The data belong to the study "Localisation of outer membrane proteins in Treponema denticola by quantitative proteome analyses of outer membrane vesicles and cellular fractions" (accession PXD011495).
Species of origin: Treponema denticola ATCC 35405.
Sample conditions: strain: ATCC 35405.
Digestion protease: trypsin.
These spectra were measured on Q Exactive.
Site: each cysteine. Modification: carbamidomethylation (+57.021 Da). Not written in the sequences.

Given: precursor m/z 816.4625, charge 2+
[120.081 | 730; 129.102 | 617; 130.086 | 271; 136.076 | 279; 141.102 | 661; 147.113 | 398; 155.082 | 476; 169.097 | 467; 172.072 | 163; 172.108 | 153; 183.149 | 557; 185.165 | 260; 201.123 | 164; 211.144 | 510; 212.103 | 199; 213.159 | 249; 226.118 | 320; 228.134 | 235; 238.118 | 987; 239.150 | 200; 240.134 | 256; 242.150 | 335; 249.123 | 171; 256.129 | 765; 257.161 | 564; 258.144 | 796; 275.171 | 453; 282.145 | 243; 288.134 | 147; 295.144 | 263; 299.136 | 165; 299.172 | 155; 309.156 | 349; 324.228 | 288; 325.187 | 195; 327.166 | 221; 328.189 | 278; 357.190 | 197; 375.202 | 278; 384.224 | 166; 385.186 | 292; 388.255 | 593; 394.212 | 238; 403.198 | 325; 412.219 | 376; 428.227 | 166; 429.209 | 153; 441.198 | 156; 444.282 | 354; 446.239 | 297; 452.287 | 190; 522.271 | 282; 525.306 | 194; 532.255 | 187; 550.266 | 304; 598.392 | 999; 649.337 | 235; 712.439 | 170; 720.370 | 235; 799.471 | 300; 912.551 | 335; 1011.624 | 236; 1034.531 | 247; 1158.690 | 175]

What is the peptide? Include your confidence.
APGTFFVLSNPIIQK (prob. 99%)

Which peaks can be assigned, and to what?
mz,ion
147.113,y(1)
275.171,y(2)
388.255,y(3)
598.392,y(5)
712.439,y(6)
799.471,y(7)
912.551,y(8)
1011.624,y(9)
1158.690,y(10)
169.097,b(2)
226.118,b(3)
327.166,b(4)
720.370,b(7)
1034.531,b(10)
129.102,y(1)-H2O
130.086,y(1)-NH3
257.161,y(2)-H2O
258.144,y(2)-NH3
309.156,b(4)-H2O
141.102,a(2)
299.172,a(4)
238.118,int(PGT-H2O)
256.129,int(PGT)
299.136,int(SNP)
324.228,int(PII)
325.187,int(NPI)
394.212,int(FFV)
403.198,int(PGTF)
412.219,int(LSNP)
452.287,int(PIIQ)
550.266,int(PGTFF)
649.337,int(PGTFFV)
120.081,F immonium

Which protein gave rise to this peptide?
Amidohydrolase family protein (TDE_0146, Q73RE3), residues 346 to 360.